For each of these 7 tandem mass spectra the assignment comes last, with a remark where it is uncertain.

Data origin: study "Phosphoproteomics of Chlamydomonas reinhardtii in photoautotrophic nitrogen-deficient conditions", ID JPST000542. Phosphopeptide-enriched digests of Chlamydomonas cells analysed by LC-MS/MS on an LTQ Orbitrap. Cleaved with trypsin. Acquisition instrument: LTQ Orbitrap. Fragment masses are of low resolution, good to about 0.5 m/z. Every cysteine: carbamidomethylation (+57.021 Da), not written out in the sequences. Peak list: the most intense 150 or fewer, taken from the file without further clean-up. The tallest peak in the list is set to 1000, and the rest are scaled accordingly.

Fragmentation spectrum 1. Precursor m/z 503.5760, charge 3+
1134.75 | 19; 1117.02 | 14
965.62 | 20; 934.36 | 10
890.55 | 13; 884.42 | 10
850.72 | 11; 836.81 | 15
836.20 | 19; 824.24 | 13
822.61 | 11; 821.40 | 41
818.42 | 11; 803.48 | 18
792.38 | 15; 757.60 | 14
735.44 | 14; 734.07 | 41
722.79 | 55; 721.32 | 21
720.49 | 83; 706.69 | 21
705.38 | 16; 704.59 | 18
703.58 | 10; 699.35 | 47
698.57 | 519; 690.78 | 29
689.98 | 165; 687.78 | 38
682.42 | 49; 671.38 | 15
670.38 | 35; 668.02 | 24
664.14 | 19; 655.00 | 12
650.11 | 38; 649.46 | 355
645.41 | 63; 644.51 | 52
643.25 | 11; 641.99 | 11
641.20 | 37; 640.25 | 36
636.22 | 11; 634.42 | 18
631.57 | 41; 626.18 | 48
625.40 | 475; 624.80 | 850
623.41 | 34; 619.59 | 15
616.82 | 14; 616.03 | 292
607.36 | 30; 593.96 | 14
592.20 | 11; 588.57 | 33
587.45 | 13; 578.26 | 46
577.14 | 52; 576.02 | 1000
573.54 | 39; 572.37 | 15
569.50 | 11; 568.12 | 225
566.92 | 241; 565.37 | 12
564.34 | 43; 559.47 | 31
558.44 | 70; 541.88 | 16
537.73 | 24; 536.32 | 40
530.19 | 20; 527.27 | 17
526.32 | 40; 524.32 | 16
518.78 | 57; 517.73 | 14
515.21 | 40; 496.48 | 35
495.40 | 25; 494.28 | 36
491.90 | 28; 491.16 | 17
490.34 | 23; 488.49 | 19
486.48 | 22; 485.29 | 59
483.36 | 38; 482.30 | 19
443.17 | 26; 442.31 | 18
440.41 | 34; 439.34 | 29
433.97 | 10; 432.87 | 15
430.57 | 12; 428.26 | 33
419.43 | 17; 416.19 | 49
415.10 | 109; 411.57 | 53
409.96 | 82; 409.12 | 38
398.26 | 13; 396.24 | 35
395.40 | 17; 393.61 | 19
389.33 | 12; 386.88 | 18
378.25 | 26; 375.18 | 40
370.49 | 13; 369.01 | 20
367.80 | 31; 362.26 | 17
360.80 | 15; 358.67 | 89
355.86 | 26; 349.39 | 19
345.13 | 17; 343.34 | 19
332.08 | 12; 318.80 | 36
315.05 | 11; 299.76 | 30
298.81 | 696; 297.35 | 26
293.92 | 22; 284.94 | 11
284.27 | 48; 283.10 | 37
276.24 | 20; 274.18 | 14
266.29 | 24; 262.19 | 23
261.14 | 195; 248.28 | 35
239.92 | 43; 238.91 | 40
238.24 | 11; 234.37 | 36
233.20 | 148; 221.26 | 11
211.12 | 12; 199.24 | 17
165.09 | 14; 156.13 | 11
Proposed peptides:
- IFNSLLSAS[Phospho]PDHK, 98%
Mass error: -0.7 ppm | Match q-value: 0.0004
Fragment ions: 233.20 a2 | 261.14 b2 | 284.27 y2 | 358.67 y6-H2O++ | 367.80 y6++ | 375.18 b3 | 576.02 y11-H3PO4++ | 616.03 y11-H2O++ | 624.80 y11++ | 649.46 y12-H3PO4++ | 698.57 y12++ | 821.40 y7

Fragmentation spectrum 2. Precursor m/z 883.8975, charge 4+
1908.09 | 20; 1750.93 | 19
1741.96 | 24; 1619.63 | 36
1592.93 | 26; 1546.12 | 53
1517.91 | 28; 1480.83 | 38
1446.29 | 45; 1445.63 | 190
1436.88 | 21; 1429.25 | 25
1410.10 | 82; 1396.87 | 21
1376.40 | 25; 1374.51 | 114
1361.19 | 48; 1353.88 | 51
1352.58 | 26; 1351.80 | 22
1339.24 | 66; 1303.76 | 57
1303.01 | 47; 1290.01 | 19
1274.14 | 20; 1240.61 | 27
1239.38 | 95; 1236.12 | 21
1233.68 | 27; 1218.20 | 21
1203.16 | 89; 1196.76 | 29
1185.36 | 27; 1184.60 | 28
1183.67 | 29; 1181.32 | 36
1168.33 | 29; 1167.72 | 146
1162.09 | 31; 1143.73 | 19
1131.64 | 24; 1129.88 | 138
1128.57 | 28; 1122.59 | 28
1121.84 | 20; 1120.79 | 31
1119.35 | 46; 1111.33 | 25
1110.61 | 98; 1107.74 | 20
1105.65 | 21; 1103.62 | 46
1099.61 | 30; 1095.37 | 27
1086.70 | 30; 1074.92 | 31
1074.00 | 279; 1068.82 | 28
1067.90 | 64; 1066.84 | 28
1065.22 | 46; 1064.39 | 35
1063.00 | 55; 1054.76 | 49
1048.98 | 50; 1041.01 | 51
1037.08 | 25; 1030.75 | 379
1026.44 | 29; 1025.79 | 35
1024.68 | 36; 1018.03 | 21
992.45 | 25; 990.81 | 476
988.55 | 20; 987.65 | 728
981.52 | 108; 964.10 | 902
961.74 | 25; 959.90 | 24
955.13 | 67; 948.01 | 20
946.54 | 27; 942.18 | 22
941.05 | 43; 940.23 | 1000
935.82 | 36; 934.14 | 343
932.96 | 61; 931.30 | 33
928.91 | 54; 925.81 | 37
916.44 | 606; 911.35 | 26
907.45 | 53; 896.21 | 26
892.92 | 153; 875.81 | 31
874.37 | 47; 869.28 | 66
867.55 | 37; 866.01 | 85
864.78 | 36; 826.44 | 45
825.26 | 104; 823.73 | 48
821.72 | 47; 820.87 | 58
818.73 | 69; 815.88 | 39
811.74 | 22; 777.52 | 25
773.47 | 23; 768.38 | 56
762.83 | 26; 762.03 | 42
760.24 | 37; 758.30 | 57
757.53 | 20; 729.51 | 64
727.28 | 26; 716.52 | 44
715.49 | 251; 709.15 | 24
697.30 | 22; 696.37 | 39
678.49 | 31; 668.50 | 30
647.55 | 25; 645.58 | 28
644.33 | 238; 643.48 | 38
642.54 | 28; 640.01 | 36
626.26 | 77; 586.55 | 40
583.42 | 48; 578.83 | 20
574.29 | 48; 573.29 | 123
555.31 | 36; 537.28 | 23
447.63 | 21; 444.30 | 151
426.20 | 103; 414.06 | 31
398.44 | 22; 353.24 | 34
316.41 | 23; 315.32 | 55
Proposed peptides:
- TGQEAGQEGGADREAS[Phospho]LELPAGEAAEAAAAAEEPAK, 50%
- T[Phospho]GQEAGQEGGADREASLELPAGEAAEAAAAAEEPAK, 35%
Fragment ions (first sequence): 315.32 y3 | 426.20 y4-H2O | 444.30 y4 | 573.29 y5 | 574.29 y5 isotope | 644.33 y6 | 715.49 y7 | 716.52 y7 isotope | 825.26 y18-H2O++ or y18-NH3++ | 934.14 b18++ | 981.52 b19-H2O++ | 990.81 b19++ | 1074.00 y22++ | 1110.61 y12-H2O | 1128.57 y12 | 1129.88 y23-H2O++ or y23-NH3++ | 1167.72 b23++ or y24-H3PO4++ | 1203.16 b24++ | 1239.38 b13-H2O | 1374.51 b28++ | 1410.10 b29++ | 1445.63 b30++

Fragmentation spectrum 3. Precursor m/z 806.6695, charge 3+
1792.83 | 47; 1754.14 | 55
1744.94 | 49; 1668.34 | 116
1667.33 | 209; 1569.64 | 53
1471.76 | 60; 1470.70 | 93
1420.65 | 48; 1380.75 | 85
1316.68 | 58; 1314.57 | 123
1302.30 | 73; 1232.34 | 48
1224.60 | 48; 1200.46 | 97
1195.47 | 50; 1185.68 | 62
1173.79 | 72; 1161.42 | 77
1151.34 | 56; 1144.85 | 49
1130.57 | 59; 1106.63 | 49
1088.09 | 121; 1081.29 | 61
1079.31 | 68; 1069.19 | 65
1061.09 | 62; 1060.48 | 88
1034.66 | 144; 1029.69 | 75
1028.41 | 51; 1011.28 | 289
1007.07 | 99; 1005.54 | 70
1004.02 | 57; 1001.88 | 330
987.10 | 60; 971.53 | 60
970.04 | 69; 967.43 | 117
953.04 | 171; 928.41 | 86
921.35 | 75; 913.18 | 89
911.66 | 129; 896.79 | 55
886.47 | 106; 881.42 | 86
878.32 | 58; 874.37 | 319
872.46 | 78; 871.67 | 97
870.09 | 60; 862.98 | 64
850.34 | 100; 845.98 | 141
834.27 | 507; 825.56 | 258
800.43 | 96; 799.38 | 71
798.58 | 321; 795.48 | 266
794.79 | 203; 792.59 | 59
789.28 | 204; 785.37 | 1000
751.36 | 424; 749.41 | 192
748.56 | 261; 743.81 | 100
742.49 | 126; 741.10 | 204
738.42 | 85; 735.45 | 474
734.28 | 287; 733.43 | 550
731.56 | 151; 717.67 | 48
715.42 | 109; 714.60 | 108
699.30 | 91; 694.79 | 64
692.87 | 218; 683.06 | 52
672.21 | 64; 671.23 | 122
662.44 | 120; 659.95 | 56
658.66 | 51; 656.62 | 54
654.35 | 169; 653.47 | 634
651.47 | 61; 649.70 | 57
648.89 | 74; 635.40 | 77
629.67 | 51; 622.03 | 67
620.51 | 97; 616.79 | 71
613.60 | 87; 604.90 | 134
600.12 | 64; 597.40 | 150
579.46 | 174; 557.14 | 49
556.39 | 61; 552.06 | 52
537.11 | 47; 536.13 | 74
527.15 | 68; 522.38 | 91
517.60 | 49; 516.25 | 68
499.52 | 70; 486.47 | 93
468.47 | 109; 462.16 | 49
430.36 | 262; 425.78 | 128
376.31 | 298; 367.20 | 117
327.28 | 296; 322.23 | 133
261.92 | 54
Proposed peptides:
- LNAVSDAGAGDTGAGGS[Phospho]SVPGS[Phospho]PASR, 50%
- LNAVSDAGAGDT[Phospho]GAGGSSVPGS[Phospho]PASR, 40%
- LNAVSDAGAGDTGAGGSS[Phospho]VPGS[Phospho]PASR, 5%
Fragment ions (first sequence): 376.31 y7++ | 425.78 y8++ | 430.36 y4 | 486.47 b11++ | 597.40 y5 | 620.51 b15-H2O++ | 653.47 y7-H3PO4 | 671.23 b7 | 672.21 b7 isotope | 715.42 y15-H2O++ | 751.36 y7 | 825.56 y19-H3PO4++ or b19-H2O++ | 834.27 b19++ or b20-H3PO4++ | 845.98 y18++ | 850.34 y8 | 874.37 y19++ | 911.66 b21++ | 967.43 y21++ | 971.53 b11 | 1001.88 y22-H2O++ | 1011.28 y22++ or y23-H3PO4++ | 1034.66 b23-H2O++ | 1060.48 y23++ | 1161.42 y11 | 1200.46 b14 or y12-H2O | 1314.57 b16 | 1470.70 b18-H3PO4 | 1471.76 b18-H3PO4 isotope | 1569.64 b19-H3PO4

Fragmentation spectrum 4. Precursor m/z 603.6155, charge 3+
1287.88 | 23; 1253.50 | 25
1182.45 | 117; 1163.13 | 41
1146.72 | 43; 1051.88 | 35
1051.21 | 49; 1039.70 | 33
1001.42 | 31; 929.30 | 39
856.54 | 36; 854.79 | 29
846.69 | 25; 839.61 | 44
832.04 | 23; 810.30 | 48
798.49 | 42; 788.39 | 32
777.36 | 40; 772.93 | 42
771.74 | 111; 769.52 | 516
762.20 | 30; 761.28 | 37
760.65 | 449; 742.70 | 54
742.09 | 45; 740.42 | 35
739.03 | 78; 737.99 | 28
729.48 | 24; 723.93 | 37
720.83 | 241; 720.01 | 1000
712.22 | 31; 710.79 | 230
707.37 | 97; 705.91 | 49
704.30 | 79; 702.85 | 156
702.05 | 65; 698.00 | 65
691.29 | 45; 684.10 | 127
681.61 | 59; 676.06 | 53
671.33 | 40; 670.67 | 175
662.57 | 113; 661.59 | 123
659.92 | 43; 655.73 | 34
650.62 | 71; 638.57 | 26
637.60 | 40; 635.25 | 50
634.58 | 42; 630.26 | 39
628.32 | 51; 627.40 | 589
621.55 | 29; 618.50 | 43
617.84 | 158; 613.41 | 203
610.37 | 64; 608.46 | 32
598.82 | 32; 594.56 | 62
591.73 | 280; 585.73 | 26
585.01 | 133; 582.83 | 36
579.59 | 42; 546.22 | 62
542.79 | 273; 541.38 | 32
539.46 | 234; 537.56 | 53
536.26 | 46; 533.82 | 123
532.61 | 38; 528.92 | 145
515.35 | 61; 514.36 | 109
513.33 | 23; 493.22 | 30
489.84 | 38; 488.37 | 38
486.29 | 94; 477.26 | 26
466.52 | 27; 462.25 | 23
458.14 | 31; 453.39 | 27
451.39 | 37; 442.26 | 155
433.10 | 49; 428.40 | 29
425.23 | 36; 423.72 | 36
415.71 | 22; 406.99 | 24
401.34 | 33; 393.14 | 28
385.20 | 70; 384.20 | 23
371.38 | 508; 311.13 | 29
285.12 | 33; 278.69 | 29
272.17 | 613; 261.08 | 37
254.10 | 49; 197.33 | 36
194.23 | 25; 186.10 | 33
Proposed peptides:
- T[Phospho]ISRDWDDLANAVPR, 55%
- TIS[Phospho]RDWDDLANAVPR, 40%
Fragment ions (first sequence): 272.17 y2 | 371.38 y3 or b6-H3PO4++ | 442.26 y4 | 542.79 b9-H3PO4++ | 591.73 b9++ | 610.37 y6-NH3 | 627.40 y6 | 628.32 y6 isotope | 670.67 b12-H3PO4++ | 684.10 b11++ | 710.79 b12-H2O++ | 720.01 b12++ | 740.42 y7 | 769.52 b13++ | 1182.45 b9 | 1253.50 b10

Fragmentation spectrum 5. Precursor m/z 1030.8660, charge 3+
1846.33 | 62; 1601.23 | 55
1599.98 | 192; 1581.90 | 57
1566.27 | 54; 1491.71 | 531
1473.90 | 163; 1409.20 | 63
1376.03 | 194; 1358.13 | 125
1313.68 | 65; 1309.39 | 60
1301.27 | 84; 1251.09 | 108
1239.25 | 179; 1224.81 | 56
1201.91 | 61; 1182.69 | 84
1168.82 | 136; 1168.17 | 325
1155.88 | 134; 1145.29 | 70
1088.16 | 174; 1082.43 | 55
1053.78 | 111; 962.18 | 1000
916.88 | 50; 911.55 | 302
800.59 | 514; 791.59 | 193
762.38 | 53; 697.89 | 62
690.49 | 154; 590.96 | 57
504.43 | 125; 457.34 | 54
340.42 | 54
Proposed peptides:
- VTQQS[Phospho]ALSSVSPLLPLEENTLIVSELDK, 20%
- VTQQSALSS[Phospho]VSPLLPLEENTLIVSELDK, 20%
- VTQQSALS[Phospho]SVSPLLPLEENTLIVSELDK, 20%
- VTQQSALSSVS[Phospho]PLLPLEENTLIVSELDK, 20%
- something unlisted, 20%
Fragment ions (first sequence): 457.34 b4 | 504.43 y4 | 690.49 y6 | 697.89 b14-H3PO4++ | 791.59 y14-H2O++ or b7-NH3 | 800.59 y14++ | 916.88 y8 | 962.18 y17++ | 1088.16 b20++ | 1168.82 b11 | 1201.91 b23-H3PO4++ | 1251.09 b23++ | 1473.90 b14-H2O | 1491.71 b14 | 1581.90 y14-H2O | 1599.98 y14

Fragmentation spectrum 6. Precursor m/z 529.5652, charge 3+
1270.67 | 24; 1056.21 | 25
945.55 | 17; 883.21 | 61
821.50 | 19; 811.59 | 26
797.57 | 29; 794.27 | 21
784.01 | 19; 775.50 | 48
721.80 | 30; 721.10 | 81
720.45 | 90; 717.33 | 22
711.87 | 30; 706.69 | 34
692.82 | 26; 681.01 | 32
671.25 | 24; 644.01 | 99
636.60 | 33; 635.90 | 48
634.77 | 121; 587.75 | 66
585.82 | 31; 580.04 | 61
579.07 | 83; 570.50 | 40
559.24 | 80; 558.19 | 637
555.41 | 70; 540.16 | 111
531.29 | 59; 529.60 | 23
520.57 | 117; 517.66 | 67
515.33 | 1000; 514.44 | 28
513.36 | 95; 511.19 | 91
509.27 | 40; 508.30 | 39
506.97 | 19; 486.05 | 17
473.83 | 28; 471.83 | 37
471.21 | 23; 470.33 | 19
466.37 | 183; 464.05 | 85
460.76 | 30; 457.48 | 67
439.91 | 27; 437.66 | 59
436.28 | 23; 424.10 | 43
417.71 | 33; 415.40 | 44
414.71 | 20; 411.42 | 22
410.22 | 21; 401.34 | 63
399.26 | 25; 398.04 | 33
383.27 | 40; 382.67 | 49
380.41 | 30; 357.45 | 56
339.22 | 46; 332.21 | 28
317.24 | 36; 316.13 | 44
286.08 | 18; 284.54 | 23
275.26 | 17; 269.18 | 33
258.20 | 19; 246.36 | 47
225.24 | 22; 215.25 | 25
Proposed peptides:
- SDILESS[Phospho]DEVDAVK, 75%
- SDILES[Phospho]SDEVDAVK, 25%
Fragment ions (first sequence): 316.13 b3 | 464.05 b8++ | 466.37 y9-H3PO4++ | 471.83 y8++ | 513.36 y5-H2O | 514.44 y5-H2O isotope | 515.33 y9++ | 540.16 b5-H2O | 558.19 b5 | 559.24 b5 isotope | 644.01 y12-H3PO4++ | 692.82 y12++ | 721.10 b13++ | 775.50 y7

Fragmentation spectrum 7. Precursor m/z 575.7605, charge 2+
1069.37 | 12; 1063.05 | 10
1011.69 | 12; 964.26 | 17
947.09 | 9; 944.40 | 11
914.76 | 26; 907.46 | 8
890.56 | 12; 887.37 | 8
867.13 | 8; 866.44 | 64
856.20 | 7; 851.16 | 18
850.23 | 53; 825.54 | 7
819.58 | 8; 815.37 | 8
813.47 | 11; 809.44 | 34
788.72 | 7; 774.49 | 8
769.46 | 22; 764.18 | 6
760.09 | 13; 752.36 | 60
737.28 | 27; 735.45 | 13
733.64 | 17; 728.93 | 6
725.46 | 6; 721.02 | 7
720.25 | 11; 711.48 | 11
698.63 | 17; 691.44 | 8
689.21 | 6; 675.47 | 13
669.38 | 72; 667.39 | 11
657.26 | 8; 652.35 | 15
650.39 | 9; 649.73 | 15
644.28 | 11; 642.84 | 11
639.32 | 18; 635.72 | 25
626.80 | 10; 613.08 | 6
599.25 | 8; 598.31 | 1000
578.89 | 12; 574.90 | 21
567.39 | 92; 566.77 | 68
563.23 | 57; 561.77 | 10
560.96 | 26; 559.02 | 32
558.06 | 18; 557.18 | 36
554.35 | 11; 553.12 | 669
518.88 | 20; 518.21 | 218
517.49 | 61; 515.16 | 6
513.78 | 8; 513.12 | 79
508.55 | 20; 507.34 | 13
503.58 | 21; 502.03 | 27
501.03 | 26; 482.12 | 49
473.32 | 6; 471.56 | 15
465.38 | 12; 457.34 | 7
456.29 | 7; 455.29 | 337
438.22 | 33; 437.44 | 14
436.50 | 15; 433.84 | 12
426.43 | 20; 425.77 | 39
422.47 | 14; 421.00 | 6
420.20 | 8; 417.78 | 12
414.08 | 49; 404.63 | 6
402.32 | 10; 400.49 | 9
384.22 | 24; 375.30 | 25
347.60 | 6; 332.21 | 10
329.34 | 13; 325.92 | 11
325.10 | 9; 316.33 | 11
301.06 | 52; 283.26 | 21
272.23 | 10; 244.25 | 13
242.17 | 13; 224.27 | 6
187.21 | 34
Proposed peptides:
- SLS[Phospho]NAPSLGGPA, 55%
- S[Phospho]LSNAPSLGGPA, 45%
Fragment ions (first sequence): 187.21 y2 | 301.06 y4 | 384.22 b4-H3PO4 | 414.08 y5 | 455.29 b5-H3PO4 | 456.29 b5-H3PO4 isotope | 482.12 b4 | 553.12 b5 | 566.77 precursor-H2O++ | 598.31 y7 | 599.25 y7 isotope | 669.38 y8 | 737.28 b7 | 752.36 b8-H3PO4 | 809.44 b9-H3PO4 | 850.23 b8 | 851.16 b8 isotope | 866.44 b10-H3PO4